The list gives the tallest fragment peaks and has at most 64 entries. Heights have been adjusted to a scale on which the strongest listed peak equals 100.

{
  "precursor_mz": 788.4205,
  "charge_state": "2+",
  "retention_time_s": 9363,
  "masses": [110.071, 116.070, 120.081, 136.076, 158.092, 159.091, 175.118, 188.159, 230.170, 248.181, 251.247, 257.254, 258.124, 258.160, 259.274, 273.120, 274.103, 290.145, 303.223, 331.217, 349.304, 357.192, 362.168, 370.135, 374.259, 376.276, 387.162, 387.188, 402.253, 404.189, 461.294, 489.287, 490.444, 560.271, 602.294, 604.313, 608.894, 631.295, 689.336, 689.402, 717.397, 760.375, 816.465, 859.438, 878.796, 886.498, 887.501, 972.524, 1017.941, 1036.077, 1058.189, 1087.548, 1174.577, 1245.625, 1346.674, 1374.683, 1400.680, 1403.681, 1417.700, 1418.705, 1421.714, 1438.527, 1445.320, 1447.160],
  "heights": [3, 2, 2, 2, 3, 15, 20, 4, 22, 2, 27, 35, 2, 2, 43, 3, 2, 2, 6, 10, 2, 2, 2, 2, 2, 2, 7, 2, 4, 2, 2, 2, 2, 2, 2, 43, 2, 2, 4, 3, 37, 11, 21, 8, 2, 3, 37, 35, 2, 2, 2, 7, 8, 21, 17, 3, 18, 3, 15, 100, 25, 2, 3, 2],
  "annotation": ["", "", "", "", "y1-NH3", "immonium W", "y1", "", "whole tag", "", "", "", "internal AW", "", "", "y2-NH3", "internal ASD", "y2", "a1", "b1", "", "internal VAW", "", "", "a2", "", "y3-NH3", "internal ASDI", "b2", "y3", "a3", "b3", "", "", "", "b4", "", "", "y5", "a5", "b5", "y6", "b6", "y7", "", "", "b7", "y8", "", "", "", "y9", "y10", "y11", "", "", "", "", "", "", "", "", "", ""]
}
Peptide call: [TMT6plex]-TASDIVAWVNDR (confident)
PTMs: a TMT 6/10/11-plex tag on the N-terminus | Chemical formula: C66[13C]4H111N18[15N]O22 | Theoretical neutral mass: 1574.8256 Da | Precursor mass error: +0.6 ppm | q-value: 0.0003 | Protein match: protein disulfide-isomerase (MGAL_10B043772, A0A8B6FXU3) | Residues: 216-227 | Neutral mass: 1574.826 Da

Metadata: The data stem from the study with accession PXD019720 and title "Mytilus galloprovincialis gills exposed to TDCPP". The analysed material came from Mytilus galloprovincialis. Sample details: run type: fraction series; material: gills; mixed conditions: control, solvent control (acetone) and TDCPP 10 µg/L at 7 and 28 days; extract: high pH reversed-phase peptide fraction; fraction: fraction 5. Proteins were cut into peptides with trypsin. Acquisition instrument: LTQ Orbitrap Elite.